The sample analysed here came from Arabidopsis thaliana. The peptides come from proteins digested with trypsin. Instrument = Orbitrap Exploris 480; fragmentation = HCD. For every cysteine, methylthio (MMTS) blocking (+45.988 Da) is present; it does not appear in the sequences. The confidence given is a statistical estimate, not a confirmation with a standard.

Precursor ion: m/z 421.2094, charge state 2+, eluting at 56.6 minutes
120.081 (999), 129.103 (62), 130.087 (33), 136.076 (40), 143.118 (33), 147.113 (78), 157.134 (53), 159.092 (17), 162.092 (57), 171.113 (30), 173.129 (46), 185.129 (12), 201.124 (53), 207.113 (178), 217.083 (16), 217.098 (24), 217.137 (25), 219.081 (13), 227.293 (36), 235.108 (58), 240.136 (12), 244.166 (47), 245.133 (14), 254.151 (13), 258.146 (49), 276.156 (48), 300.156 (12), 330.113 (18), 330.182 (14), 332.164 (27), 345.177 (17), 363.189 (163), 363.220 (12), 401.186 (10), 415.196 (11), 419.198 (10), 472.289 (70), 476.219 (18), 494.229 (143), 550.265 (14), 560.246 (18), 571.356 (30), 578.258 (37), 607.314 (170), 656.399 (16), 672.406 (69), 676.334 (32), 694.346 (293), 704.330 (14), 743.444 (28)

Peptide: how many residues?
It contains 7 residues.

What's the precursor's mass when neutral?
840.404 Da, from (m/z − 1.00728) × 2.

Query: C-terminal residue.
Lysine (K).

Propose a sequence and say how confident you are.
FSLMSEK [0.99]

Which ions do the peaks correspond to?
120.081  imm(F)
129.103  y1-H2O+
130.087  y1-NH3+
147.113  y1+
173.129  internal SL-CO
201.124  internal SL
207.113  a2+
217.083  internal SE
217.098  b2-H2O+
217.137  internal LM-CO
219.081  internal MS
235.108  b2+
245.133  internal LM
258.146  y2-H2O+
276.156  y2+
330.182  b3-H2O+
332.164  internal SLM
345.177  y3-H2O+
363.189  y3+
419.198  internal SLMS
476.219  y4-H2O+
494.229  y4+
607.314  y5+
676.334  y6-H2O+
694.346  y6+

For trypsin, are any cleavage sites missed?
There are none.